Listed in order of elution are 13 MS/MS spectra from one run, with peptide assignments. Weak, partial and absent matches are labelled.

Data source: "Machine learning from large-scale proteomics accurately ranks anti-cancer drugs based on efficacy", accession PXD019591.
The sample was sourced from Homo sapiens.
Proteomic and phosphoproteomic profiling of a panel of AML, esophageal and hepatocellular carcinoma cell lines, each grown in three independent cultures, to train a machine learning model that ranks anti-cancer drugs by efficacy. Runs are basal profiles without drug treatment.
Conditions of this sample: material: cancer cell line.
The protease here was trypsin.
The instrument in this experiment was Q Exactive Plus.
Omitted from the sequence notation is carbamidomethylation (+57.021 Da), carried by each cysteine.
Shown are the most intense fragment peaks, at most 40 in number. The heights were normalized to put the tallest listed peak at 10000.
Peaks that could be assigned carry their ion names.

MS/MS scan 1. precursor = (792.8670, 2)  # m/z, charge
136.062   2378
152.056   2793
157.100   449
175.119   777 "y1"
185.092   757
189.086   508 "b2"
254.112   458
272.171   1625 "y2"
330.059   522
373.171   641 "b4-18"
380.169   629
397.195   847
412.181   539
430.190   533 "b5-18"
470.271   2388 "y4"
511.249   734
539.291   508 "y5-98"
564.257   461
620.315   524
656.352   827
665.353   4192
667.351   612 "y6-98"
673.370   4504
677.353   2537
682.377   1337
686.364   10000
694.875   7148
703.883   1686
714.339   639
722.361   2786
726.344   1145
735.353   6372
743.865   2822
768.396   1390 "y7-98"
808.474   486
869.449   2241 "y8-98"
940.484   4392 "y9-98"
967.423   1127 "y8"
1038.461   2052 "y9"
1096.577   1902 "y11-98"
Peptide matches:
#1 TSTTGVATTQS[Phospho]PTPR - very high, 98%
PTMs: phosphorylation on S11
Measured neutral mass: 1583.719 Da

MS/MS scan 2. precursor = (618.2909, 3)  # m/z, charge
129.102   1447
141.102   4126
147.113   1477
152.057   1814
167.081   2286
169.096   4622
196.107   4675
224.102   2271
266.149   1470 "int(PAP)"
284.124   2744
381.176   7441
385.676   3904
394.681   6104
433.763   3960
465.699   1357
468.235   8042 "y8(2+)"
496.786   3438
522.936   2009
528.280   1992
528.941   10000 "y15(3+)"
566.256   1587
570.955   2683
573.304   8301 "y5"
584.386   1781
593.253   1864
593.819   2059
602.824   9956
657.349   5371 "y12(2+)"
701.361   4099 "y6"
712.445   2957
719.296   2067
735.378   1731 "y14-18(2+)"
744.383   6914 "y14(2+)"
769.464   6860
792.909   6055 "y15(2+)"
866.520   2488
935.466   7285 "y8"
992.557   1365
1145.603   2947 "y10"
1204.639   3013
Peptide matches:
#1 TS[Phospho]PSSPAPLPHQEATPR - moderate, 70%
#2 T[Phospho]SPSSPAPLPHQEATPR - very low, 10%
These differ only in where the modification sits.
Measured neutral mass: 1851.851 Da

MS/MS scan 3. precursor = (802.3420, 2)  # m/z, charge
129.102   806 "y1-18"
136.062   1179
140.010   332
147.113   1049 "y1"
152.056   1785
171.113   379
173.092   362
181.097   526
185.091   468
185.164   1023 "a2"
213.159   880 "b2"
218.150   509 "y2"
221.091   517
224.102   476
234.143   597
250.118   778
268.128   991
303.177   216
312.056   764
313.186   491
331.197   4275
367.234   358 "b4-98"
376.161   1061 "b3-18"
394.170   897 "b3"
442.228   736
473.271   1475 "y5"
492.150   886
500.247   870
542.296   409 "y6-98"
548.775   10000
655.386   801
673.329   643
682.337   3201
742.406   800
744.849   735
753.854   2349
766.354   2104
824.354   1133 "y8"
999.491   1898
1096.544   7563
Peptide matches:
#1 VLT[Phospho]ANSNPSS[Phospho]PSAAK - moderate, 65%
#2 VLTANS[Phospho]NPSS[Phospho]PSAAK - very low, 25%
These differ only in where the modification sits.
Measured neutral mass: 1602.669 Da

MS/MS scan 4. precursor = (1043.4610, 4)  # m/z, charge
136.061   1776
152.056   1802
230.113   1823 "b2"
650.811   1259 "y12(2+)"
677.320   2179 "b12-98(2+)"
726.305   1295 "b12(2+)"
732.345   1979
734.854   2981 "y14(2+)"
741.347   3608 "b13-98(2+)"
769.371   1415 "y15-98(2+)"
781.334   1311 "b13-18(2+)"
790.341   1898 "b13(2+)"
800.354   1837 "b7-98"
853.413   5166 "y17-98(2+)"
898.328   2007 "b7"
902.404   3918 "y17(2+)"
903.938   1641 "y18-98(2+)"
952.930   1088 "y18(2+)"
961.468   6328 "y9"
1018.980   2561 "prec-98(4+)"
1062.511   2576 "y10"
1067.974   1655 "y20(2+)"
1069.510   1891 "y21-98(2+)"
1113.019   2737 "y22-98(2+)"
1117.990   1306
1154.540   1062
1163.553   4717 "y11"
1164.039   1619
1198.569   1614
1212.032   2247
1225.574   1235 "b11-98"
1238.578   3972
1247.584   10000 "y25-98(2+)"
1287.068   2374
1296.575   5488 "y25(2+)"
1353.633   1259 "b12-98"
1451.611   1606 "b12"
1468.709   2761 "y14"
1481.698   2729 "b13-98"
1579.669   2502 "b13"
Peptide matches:
#1 TQS[Phospho]EESRPQSLQQPATSTTETPAS[Phospho]PAHTTPQTQSTSGR - low, 50%
#2 TQSEES[Phospho]RPQSLQQPATSTTETPAS[Phospho]PAHTTPQTQSTSGR - very low, 30%
#3 TQSEESRPQS[Phospho]LQQPATSTTETPAS[Phospho]PAHTTPQTQSTSGR - very low, 5%
These differ only in where the modification sits.
Measured neutral mass: 4169.815 Da

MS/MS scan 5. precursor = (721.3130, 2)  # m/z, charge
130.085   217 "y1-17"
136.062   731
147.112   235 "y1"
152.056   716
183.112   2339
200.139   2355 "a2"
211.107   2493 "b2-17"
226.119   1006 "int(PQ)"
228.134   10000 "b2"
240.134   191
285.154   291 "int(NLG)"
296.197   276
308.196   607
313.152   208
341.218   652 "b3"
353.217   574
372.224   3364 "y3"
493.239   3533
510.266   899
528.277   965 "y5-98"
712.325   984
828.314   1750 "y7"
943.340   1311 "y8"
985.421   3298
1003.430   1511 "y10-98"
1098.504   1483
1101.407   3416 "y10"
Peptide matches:
#1 LNLGTDSDSS[Phospho]PQK - moderate, 80%
#2 LNLGTDSDS[Phospho]SPQK - very low, 15%
These differ only in where the modification sits.
Measured neutral mass: 1440.611 Da

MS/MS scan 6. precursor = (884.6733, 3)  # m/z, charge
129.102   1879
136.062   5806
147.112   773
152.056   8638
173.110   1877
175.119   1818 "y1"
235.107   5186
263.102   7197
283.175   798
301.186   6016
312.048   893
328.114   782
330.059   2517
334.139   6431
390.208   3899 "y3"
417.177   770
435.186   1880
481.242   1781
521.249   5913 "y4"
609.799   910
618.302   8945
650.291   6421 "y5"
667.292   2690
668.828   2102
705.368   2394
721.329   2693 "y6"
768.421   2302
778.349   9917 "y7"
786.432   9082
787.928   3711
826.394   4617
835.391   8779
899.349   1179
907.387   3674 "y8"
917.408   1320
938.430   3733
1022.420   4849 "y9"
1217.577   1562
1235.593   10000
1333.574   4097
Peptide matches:
#1 LSSNCSGVEGDVT[Phospho]DEDEGAEMSQR - low, 45%
#2 LS[Phospho]SNCSGVEGDVTDEDEGAEMSQR - very low, 15%
#3 LSSNCS[Phospho]GVEGDVTDEDEGAEMSQR - very low, 15%
#4 LSS[Phospho]NCSGVEGDVTDEDEGAEMSQR - very low, 15%
These differ only in where the modification sits.
Measured neutral mass: 2650.998 Da

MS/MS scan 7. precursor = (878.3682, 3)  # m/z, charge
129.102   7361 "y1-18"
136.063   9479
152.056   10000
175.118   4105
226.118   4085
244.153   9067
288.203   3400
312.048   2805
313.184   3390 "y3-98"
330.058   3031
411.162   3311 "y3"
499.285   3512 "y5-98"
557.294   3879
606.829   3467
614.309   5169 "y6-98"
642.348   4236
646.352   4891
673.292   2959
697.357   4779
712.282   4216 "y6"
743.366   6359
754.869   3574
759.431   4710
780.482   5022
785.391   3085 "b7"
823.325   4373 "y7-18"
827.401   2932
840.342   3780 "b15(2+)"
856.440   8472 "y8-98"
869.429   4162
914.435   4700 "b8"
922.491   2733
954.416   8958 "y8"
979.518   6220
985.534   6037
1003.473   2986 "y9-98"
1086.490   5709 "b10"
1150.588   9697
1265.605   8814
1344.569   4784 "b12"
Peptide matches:
#1 SKDHFGLEGDEESTM[Oxidation]LEDSVS[Phospho]PK - high, 90%
PTMs: oxidation on M15 and phosphorylation on S21
Measured neutral mass: 2632.083 Da

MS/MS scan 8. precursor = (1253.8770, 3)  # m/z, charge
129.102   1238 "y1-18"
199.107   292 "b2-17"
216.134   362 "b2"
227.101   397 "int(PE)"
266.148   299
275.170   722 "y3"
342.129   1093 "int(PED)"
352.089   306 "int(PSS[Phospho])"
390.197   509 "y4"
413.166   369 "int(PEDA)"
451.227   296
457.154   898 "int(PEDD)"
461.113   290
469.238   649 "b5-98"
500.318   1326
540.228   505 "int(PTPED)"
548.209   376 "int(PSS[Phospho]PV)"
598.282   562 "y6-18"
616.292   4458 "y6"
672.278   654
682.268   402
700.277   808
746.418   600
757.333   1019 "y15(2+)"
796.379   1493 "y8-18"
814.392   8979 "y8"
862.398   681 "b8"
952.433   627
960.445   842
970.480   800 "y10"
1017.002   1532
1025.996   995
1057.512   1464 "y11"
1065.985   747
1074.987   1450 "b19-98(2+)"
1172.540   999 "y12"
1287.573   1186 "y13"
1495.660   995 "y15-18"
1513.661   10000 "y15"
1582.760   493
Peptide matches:
#1 SKPSS[Phospho]PVVS[Phospho]EKEFNLDDNIPEDDSGVPTPEDAGK - moderate, 70%
#2 SKPS[Phospho]SPVVS[Phospho]EKEFNLDDNIPEDDSGVPTPEDAGK - very low, 20%
These differ only in where the modification sits.
Measured neutral mass: 3758.609 Da

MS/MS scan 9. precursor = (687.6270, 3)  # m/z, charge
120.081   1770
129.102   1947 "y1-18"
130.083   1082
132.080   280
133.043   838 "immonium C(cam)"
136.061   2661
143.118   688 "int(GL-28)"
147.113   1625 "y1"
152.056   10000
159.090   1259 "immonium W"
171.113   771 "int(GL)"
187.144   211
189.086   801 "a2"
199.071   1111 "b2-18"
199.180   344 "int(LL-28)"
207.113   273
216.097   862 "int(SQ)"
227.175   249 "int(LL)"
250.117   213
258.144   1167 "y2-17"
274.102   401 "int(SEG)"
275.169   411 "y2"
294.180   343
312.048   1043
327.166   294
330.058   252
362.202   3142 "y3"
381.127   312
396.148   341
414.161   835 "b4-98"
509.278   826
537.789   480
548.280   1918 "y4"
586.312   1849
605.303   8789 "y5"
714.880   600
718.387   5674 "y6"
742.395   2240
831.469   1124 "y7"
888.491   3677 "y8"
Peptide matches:
#1 DTQS[Phospho]PSTCSEGLLGWSQK - moderate, 75%
#2 DT[Phospho]QSPSTCSEGLLGWSQK - very low, 10%
#3 DTQSPS[Phospho]TCSEGLLGWSQK - very low, 5%
These differ only in where the modification sits.
Measured neutral mass: 2059.859 Da

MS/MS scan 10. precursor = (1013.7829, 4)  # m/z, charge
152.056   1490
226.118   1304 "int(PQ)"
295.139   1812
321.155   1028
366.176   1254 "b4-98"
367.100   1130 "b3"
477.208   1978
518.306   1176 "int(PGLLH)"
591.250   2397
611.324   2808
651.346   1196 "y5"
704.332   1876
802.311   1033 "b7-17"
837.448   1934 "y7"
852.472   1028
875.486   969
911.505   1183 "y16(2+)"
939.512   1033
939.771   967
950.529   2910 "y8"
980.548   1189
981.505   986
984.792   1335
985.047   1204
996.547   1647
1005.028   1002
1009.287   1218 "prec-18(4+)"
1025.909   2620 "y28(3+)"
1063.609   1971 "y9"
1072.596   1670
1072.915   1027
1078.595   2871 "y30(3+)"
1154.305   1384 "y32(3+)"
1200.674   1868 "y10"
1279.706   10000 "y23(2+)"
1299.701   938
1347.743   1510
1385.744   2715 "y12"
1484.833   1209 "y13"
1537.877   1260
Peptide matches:
#1 QAS[Phospho]PQNLGTPGLLHPQTSPLLHSLVGQHILSVQQFTK - high, 90%
PTMs: phosphorylation on S3
Measured neutral mass: 4051.102 Da

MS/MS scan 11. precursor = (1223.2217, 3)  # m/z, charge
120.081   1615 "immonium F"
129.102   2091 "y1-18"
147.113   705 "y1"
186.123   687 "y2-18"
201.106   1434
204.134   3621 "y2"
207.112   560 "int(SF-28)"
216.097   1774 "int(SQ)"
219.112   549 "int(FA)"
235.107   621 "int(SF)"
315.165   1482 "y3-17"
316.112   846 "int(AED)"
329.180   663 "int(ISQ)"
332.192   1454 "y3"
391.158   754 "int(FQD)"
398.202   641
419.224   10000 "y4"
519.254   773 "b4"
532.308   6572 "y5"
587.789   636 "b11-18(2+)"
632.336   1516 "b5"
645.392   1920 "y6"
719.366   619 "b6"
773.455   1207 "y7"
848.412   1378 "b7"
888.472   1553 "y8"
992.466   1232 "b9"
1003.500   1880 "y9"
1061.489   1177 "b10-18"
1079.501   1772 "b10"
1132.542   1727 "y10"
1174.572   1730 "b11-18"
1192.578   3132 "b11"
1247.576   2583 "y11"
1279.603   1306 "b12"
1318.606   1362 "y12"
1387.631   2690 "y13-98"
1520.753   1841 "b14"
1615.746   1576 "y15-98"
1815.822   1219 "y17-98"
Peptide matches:
#1 KFQDLSEGSSISQLSFAEDIS[Phospho]ADEDDQILSQGK - high, 95%
PTMs: phosphorylation on S21
Measured neutral mass: 3666.643 Da

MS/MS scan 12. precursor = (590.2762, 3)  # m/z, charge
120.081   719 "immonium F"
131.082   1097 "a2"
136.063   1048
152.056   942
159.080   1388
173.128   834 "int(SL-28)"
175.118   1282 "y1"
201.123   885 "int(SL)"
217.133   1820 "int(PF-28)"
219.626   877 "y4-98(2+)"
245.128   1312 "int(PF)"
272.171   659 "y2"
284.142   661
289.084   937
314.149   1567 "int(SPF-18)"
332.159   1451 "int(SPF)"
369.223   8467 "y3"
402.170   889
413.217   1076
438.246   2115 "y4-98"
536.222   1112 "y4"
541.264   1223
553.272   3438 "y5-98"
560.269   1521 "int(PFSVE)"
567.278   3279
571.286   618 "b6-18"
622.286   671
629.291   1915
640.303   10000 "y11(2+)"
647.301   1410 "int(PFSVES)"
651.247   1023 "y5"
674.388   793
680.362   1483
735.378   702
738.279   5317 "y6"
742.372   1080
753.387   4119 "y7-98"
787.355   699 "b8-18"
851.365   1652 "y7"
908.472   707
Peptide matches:
#1 ASPFSVESLLSDS[Phospho]PPR - very high, 99%
PTMs: phosphorylation on S13
Measured neutral mass: 1767.807 Da

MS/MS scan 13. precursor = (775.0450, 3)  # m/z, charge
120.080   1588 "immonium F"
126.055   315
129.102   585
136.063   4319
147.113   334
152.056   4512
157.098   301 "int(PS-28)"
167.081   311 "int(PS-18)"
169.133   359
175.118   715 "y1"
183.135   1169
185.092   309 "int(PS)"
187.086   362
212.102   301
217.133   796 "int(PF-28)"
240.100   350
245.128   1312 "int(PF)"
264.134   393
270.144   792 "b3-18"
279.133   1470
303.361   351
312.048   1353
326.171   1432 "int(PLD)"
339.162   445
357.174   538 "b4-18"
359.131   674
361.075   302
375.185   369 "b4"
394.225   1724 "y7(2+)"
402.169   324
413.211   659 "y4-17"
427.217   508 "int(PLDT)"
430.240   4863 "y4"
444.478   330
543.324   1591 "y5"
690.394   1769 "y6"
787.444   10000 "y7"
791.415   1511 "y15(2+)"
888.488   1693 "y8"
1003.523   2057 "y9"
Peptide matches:
#1 SSLSSLS[Phospho]PPSSPLDTPFLPASR - moderate, 75%
#2 SSLSS[Phospho]LSPPSSPLDTPFLPASR - very low, 10%
These differ only in where the modification sits.
Measured neutral mass: 2322.113 Da